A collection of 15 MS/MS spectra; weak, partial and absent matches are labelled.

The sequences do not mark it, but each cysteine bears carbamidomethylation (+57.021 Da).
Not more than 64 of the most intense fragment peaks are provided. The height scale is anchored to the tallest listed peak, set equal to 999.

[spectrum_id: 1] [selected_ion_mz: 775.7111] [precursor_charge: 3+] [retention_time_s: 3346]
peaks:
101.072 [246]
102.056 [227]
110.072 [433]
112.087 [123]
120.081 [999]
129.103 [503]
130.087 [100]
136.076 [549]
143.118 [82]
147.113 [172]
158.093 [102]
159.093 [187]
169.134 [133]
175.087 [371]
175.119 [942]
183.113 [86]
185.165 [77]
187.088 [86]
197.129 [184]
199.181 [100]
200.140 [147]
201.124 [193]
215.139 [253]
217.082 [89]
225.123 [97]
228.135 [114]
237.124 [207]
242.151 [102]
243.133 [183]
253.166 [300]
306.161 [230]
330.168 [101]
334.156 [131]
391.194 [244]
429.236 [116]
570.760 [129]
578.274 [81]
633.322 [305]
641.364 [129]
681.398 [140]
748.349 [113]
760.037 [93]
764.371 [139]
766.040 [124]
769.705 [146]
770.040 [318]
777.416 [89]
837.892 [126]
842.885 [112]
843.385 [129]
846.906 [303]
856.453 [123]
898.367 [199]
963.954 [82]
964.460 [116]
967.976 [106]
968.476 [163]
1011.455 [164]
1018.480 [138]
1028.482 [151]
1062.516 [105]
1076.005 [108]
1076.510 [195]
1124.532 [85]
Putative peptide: IRELESQISELQEDLESER and a sodium ion in place of a proton (+21.982 Da), position not fixed by the fragments - about even
Precursor neutral mass: 2324.111 Da
Interpreted peaks:
m/z 175.119: y1
m/z 391.194: y3
m/z 633.322: y5
m/z 748.349: y6
m/z 842.885: y14(2+)
m/z 963.954: y16(2+)
m/z 1028.482: y17(2+)
m/z 641.364: b5
m/z 856.453: b7
m/z 846.906: b14(2+)
m/z 967.976: b16(2+)
m/z 1076.005: b18(2+)
m/z 158.093: y1-NH3
m/z 253.166: b2-NH3
m/z 837.892: b14-H2O(2+)
m/z 769.705: precursor-H2O(3+)
m/z 770.040: precursor-NH3(3+)
m/z 330.168: LES internal
m/z 101.072: Q immonium
m/z 102.056: E immonium
m/z 112.087: R-NH3 immonium
m/z 843.385: y14(2+)+i
m/z 964.460: y16(2+)+i
m/z 968.476: b16(2+)+i
m/z 1076.510: b18(2+)+i

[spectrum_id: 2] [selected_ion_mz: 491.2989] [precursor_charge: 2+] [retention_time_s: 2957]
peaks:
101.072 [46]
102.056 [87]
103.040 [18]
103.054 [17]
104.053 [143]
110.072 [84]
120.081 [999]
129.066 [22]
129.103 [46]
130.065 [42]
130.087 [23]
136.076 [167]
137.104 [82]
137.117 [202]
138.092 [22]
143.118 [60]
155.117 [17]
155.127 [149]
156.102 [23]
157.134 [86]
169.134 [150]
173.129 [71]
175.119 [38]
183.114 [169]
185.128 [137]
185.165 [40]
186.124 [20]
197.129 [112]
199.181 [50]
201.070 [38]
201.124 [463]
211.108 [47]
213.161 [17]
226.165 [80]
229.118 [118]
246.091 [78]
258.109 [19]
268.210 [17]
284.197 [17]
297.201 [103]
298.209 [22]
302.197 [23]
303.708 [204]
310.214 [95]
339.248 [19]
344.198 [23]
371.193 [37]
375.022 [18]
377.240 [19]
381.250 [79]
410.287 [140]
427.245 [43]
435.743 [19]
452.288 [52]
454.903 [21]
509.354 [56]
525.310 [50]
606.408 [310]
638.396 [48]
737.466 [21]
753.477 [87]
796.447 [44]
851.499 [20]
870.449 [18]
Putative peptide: EVFPVLAAK[Label:13C(6)15N(2)] - almost certain
Cleavages seen: 7 of 8
Protein: Programmed cell death 6-interacting protein (PDCD6IP, Q8WUM4)
Precursor neutral mass: 980.583 Da
Interpreted peaks:
m/z 155.127: y1
m/z 226.165: y2
m/z 297.201: y3
m/z 410.287: y4
m/z 509.354: y5
m/z 606.408: y6
m/z 303.708: y6(2+)
m/z 753.477: y7
m/z 377.240: y7(2+)
m/z 229.118: b2
m/z 137.117: y1-H2O
m/z 211.108: b2-H2O
m/z 102.056: a1
m/z 201.124: a2
m/z 157.134: LA-CO internal
m/z 169.134: PV-CO internal
m/z 185.128: LA internal
m/z 185.165: VL-CO internal
m/z 197.129: PV internal
m/z 213.161: VL internal
m/z 284.197: VLA internal
m/z 310.214: PVL internal
m/z 344.198: VFP internal
m/z 381.250: PVLA internal
m/z 452.288: PVLAA internal
m/z 120.081: F immonium

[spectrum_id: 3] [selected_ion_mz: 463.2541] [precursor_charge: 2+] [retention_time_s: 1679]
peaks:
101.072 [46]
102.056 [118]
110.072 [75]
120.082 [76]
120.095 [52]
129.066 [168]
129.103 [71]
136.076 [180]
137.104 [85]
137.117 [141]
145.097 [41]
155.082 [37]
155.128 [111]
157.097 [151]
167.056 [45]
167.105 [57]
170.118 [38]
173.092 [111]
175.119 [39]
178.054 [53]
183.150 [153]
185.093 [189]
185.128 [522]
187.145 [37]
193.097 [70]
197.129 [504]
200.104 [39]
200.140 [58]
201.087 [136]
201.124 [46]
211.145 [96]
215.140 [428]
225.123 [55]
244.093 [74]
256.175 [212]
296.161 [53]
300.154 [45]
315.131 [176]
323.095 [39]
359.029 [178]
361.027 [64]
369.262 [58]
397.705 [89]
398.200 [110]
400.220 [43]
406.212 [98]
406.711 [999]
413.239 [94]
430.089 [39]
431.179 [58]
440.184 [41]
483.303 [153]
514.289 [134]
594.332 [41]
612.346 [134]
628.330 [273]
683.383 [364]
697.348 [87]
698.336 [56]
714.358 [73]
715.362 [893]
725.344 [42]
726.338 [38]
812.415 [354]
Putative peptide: LPSNTLDR[Label:13C(6)15N(4)] - almost certain
Cleavages seen: 7 of 7
Protein: DNA-dependent protein kinase catalytic subunit (PRKDC, P78527)
Precursor neutral mass: 924.494 Da
Interpreted peaks:
m/z 185.128: y1
m/z 300.154: y2
m/z 413.239: y3
m/z 514.289: y4
m/z 628.330: y5
m/z 715.362: y6
m/z 812.415: y7
m/z 406.711: y7(2+)
m/z 211.145: b2
m/z 697.348: y6-H2O
m/z 698.336: y6-NH3
m/z 397.705: y7-H2O(2+)
m/z 398.200: y7-NH3(2+)
m/z 183.150: a2
m/z 157.097: PS-CO internal
m/z 185.093: PS internal
m/z 187.145: TL-CO internal
m/z 197.129: TL-H2O internal
m/z 215.140: TL internal

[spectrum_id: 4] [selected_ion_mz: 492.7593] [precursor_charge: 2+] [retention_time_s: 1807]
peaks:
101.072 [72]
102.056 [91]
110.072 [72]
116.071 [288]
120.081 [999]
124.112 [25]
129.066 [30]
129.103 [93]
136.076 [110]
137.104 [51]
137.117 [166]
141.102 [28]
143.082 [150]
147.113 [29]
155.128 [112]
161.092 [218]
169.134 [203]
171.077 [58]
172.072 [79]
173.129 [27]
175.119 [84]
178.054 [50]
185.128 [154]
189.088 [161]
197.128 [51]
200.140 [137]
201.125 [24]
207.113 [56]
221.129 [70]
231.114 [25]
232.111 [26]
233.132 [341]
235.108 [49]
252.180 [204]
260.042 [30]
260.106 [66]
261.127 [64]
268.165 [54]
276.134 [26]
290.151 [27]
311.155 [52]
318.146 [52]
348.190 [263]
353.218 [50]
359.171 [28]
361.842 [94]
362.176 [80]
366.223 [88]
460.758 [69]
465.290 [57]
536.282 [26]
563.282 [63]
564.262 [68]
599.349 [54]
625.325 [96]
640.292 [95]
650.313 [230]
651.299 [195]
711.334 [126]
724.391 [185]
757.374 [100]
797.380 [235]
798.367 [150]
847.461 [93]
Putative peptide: M[Oxidation]IVCVNPK[Label:13C(6)15N(2)] - highly likely
Cleavages seen: 6 of 7
Protein: Kinesin-like protein KIF23 (KIF23, Q02241)
Precursor neutral mass: 983.504 Da
Interpreted peaks:
m/z 155.128: y1
m/z 252.180: y2
m/z 366.223: y3
m/z 465.290: y4
m/z 625.325: y5
m/z 724.391: y6
m/z 261.127: b2
m/z 137.117: y1-H2O
m/z 197.128: b2-CH4SO
m/z 233.132: a2
m/z 460.758: precursor-CH4SO(2+)

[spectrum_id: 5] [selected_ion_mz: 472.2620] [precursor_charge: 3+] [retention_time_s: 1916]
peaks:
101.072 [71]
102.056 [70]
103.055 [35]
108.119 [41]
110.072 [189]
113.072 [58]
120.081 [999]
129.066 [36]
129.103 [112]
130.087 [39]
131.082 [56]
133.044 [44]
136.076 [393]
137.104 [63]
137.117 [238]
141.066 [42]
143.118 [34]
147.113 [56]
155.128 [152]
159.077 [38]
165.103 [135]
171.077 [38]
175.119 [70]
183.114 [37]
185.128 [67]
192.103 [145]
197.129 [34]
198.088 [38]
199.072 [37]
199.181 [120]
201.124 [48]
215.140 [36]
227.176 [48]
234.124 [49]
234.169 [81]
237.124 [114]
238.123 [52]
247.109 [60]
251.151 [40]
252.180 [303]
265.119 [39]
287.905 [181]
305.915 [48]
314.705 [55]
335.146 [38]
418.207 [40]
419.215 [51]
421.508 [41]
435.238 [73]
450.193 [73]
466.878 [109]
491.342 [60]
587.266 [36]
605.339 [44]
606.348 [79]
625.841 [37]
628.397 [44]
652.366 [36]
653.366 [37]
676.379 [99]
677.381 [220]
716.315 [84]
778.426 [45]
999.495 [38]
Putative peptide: no confident match
Precursor neutral mass: 1413.764 Da

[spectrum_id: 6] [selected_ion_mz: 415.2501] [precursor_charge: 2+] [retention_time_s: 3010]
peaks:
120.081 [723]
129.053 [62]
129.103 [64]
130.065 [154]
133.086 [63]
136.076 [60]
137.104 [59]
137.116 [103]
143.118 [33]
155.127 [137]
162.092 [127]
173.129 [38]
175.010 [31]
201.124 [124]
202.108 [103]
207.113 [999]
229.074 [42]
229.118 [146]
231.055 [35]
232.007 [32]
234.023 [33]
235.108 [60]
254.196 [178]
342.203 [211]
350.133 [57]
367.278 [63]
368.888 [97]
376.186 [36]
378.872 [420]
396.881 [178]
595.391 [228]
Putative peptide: SFDLLVK[Label:13C(6)15N(2)] - almost certain
Cleavages seen: 5 of 6
Protein: Calcyclin-binding protein (CACYBP, Q9HB71)
Precursor neutral mass: 828.486 Da
Interpreted peaks:
m/z 155.127: y1
m/z 254.196: y2
m/z 367.278: y3
m/z 595.391: y5
m/z 235.108: b2
m/z 350.133: b3
m/z 137.116: y1-H2O
m/z 207.113: a2
m/z 201.124: DL-CO internal
m/z 229.118: DL internal
m/z 342.203: DLL internal
m/z 376.186: FDL internal
m/z 120.081: F immonium

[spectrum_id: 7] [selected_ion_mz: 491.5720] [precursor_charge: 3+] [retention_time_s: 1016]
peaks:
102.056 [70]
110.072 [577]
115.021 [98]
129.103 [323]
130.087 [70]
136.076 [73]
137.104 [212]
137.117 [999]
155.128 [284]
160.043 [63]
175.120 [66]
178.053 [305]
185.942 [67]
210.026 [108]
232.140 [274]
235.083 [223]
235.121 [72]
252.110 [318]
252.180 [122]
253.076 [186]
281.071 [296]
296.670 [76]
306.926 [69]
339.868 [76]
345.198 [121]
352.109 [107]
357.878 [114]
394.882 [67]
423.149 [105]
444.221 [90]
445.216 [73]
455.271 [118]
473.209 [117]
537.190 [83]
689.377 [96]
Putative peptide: NHTDSAGTPHVSGGK[Label:13C(6)15N(2)] - highly likely
Cleavages seen: 5 of 14
Protein: Sickle tail protein homolog (KIAA1217, Q5T5P2)
Precursor neutral mass: 1471.694 Da
Interpreted peaks:
m/z 155.128: y1
m/z 455.271: y5
m/z 296.670: y6(2+)
m/z 689.377: y7
m/z 345.198: y7(2+)
m/z 252.110: b2
m/z 137.117: y1-H2O
m/z 235.083: b2-NH3
m/z 110.072: H immonium

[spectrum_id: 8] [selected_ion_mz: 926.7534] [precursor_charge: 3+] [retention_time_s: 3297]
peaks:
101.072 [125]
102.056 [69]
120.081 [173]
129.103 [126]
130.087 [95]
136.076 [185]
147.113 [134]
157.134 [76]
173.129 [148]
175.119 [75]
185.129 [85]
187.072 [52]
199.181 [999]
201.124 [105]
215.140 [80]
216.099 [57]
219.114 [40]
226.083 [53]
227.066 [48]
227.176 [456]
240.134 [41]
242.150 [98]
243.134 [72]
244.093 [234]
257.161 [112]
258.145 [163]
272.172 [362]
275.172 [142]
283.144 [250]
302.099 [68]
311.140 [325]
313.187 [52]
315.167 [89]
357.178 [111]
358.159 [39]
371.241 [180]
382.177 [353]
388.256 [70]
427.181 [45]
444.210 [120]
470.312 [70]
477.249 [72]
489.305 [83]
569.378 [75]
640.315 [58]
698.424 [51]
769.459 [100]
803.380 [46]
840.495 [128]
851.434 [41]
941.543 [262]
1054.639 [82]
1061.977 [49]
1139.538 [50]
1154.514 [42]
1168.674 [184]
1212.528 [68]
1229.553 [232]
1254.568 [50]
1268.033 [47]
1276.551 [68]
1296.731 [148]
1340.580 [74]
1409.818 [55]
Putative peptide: LLEDGEDFNLGDALDSSNSM[Oxidation]QTIQK with a sodium ion in place of a proton (+21.982 Da) (unlocalised) - about even
Precursor neutral mass: 2777.238 Da
Interpreted peaks:
m/z 147.113: y1
m/z 275.172: y2
m/z 388.256: y3
m/z 489.305: y4
m/z 851.434: y7
m/z 1139.538: y10
m/z 1254.568: y11
m/z 1154.514: y21(2+)
m/z 1276.551: y23(2+)
m/z 227.176: b2
m/z 1340.580: b12
m/z 129.103: y1-H2O
m/z 130.087: y1-NH3
m/z 257.161: y2-H2O
m/z 258.145: y2-NH3
m/z 1268.033: y23-NH3(2+)
m/z 199.181: a2
m/z 302.099: EDG internal
m/z 358.159: LED internal
m/z 101.072: Q immonium
m/z 102.056: E immonium
m/z 120.081: F immonium

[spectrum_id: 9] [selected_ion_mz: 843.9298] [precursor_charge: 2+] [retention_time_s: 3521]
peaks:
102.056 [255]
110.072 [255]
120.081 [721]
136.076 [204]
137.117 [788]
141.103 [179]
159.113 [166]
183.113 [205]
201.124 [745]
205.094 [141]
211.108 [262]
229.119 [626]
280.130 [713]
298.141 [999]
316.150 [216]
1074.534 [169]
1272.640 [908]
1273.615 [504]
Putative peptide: EVSVPTFSWEEIQK[Label:13C(6)15N(2)] - highly likely
Cleavages seen: 4 of 13
Protein: Acyl-CoA 6-desaturase (FADS2, O95864)
Precursor neutral mass: 1685.845 Da
Interpreted peaks:
m/z 1074.534: y8
m/z 1272.640: y10
m/z 229.119: b2
m/z 316.150: b3
m/z 137.117: y1-H2O
m/z 211.108: b2-H2O
m/z 298.141: b3-H2O
m/z 102.056: a1
m/z 201.124: a2
m/z 120.081: F immonium

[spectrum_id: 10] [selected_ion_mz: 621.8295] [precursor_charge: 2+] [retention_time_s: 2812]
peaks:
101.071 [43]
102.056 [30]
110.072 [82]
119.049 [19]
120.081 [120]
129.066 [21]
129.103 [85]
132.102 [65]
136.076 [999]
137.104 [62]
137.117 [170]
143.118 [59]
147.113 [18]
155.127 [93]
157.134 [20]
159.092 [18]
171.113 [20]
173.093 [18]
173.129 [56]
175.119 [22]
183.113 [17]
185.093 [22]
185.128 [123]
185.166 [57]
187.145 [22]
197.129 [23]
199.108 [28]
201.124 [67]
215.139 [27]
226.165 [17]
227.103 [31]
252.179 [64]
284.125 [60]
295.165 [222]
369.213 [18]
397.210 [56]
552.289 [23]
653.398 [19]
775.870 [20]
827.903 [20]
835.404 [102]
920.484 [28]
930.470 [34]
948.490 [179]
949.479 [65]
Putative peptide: K[Label:13C(6)15N(2)]QEGTPEGLYL - about even
Precursor neutral mass: 1241.644 Da
Interpreted peaks:
m/z 132.102: y1
m/z 295.165: y2
m/z 552.289: b5
m/z 835.404: b8
m/z 948.490: b9
m/z 930.470: b9-H2O
m/z 143.118: GL-CO internal
m/z 171.113: GL internal
m/z 199.108: TP internal
m/z 227.103: PE internal
m/z 284.125: PEG internal
m/z 397.210: PEGL internal
m/z 101.071: Q immonium
m/z 102.056: E immonium
m/z 136.076: Y immonium

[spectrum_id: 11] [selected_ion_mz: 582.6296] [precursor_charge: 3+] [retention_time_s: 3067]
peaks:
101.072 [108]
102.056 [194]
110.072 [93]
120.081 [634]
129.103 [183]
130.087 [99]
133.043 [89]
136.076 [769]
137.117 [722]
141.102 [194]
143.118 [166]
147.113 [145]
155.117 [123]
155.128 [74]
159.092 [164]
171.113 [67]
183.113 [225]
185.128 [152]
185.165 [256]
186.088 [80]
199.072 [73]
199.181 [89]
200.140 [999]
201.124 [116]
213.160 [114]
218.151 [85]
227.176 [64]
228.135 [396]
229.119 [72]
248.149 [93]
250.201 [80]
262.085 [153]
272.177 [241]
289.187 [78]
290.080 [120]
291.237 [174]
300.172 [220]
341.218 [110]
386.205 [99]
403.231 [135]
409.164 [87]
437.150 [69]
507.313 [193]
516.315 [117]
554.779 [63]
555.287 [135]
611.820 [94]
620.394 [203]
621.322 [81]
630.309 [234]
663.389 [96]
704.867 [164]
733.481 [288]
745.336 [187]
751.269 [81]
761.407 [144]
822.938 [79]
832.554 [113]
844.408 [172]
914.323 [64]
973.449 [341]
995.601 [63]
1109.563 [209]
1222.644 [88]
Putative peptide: CEFQDAYVLLSEK[Label:13C(6)15N(2)]K[Label:13C(6)15N(2)] - almost certain
Cleavages seen: 9 of 13
Protein: 60 kDa heat shock protein, mitochondrial (HSPD1, P10809)
Precursor neutral mass: 1744.867 Da
Interpreted peaks:
m/z 155.128: y1
m/z 291.237: y2
m/z 507.313: y4
m/z 620.394: y5
m/z 733.481: y6
m/z 832.554: y7
m/z 995.601: y8
m/z 290.080: b2
m/z 437.150: b3
m/z 751.269: b6
m/z 914.323: b7
m/z 137.117: y1-H2O
m/z 133.043: a1
m/z 262.085: a2
m/z 101.072: Q immonium
m/z 102.056: E immonium
m/z 120.081: F immonium
m/z 136.076: Y immonium

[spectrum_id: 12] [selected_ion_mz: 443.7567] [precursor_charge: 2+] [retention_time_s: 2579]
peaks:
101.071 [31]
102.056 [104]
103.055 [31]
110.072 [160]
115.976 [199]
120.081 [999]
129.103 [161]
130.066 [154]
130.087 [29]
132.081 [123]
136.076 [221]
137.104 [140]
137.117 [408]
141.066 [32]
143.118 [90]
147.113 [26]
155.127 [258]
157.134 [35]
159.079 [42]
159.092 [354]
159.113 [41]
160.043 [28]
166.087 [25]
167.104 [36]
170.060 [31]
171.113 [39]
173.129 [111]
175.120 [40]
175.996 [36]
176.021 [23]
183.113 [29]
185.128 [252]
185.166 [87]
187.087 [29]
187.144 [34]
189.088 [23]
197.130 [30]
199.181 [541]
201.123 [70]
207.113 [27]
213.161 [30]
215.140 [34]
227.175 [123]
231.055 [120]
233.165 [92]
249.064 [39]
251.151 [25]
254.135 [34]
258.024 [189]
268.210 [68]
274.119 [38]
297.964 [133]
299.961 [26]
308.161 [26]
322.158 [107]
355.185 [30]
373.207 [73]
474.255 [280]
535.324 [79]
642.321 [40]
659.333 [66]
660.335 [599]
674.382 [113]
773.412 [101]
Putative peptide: LLWTTSR[Label:13C(6)15N(4)] - almost certain
Cleavages seen: 5 of 6
Precursor neutral mass: 885.499 Da
Interpreted peaks:
m/z 185.128: y1
m/z 373.207: y3
m/z 474.255: y4
m/z 660.335: y5
m/z 773.412: y6
m/z 227.175: b2
m/z 642.321: y5-H2O
m/z 322.158: y5-NH3(2+)
m/z 199.181: a2
m/z 159.092: W immonium

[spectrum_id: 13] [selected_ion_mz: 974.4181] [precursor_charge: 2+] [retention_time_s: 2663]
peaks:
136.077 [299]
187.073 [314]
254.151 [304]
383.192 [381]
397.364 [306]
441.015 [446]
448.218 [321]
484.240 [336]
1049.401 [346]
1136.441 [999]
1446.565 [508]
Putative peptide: EGITTYFSGNCTM[Oxidation]EDAK[Label:13C(6)15N(2)] - highly likely
Cleavages seen: 4 of 16
Protein: Dipeptidyl peptidase 3 (DPP3, Q9NY33)
Precursor neutral mass: 1946.822 Da
Interpreted peaks:
m/z 1049.401: y9
m/z 1136.441: y10
m/z 1446.565: y12
m/z 187.073: b2
m/z 383.192: b4-H2O
m/z 484.240: b5-H2O
m/z 136.077: Y immonium

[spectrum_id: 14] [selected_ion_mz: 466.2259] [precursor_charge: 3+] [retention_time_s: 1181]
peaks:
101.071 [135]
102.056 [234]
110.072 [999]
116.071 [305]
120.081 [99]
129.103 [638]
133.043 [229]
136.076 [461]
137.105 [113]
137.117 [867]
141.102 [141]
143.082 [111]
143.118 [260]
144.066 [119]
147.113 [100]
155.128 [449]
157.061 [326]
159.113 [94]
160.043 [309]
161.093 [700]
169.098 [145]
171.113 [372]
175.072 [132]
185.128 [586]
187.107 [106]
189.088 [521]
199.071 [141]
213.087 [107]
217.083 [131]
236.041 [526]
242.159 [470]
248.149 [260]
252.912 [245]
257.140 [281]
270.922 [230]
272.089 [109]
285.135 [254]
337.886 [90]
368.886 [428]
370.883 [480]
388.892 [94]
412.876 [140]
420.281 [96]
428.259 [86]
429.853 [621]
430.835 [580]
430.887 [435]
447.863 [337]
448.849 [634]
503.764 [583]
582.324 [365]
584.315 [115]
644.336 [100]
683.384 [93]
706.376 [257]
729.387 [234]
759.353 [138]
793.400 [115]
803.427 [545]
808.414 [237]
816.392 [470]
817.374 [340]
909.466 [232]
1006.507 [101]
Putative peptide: TSSDPTCVEK[Label:13C(6)15N(2)]EK[Label:13C(6)15N(2)] - more likely than not
Precursor neutral mass: 1395.656 Da
Interpreted peaks:
m/z 155.128: y1
m/z 420.281: y3
m/z 808.414: y6
m/z 909.466: y7
m/z 1006.507: y8
m/z 503.764: y8(2+)
m/z 189.088: b2
m/z 137.117: y1-H2O
m/z 161.093: a2
m/z 102.056: E immonium
m/z 133.043: C(cam) immonium

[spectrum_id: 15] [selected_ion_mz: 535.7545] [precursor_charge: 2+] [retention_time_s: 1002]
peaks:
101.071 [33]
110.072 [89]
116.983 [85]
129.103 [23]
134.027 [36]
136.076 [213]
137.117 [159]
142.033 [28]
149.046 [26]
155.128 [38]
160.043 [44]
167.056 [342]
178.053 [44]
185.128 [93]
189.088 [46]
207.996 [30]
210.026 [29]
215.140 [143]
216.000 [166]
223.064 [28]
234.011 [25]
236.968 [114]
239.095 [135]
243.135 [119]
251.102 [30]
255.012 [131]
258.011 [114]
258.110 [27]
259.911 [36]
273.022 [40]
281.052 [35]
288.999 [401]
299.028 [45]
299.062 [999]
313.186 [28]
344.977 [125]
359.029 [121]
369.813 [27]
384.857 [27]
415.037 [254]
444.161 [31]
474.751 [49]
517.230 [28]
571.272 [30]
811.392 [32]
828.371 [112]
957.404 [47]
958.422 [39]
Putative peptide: IEEQEEQR[Label:13C(6)15N(4)] - more likely than not
Precursor neutral mass: 1069.494 Da
Interpreted peaks:
m/z 185.128: y1
m/z 313.186: y2
m/z 571.272: y4
m/z 828.371: y6
m/z 243.135: b2
m/z 215.140: a2
m/z 101.071: Q immonium

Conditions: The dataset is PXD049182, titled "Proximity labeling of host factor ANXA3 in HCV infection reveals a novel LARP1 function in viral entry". SILAC-labeled Huh7.5 cells, biotin labeling, streptavidin pull-down of mixed light/heavy lysates, SDS-PAGE and in-gel trypsin digestion; nanoAcquity C18 60 min gradient, Q Exactive DDA top15 HCD. Sample details: organism: Homo sapiens; hepatitis C virus; strain: Huh7.5; material: cell lysate streptavidin pull-down; extract: biotinylated proteins, streptavidin enrichment, in-gel trypsin digest. The sample was digested using trypsin. The fragmentation method was HCD, and the measurements were made on Q Exactive.